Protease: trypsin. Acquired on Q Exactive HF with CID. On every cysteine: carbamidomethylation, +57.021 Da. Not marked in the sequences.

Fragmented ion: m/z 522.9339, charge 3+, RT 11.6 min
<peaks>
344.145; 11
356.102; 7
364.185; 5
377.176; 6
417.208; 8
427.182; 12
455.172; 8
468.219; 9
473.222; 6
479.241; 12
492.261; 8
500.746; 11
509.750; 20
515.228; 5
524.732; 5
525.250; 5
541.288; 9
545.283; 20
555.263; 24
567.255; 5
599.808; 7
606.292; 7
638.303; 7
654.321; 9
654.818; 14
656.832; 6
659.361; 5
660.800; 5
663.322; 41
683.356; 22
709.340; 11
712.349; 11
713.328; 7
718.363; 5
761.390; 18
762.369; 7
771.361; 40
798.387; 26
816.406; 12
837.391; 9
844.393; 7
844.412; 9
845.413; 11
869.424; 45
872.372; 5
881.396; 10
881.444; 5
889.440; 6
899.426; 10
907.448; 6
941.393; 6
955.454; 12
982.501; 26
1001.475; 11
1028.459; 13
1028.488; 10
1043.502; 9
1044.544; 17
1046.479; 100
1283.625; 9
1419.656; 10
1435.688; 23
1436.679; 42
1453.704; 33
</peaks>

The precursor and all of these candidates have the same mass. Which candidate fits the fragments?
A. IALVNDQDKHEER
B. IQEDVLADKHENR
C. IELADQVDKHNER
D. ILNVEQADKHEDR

Choice B, IQEDVLADKHENR.

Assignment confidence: 0.99
What each peak is: 555.263 y4, 683.356 y5, 798.387 y6, 869.424 y7, 982.501 y8, 541.288 y9++, 663.322 y11++, 1453.704 y12, 654.321 y11-H2O++, 654.818 y11-NH3++, 1435.688 y12-H2O, 1436.679 y12-NH3, 718.363 y12-H2O++, 344.145 internal-EDV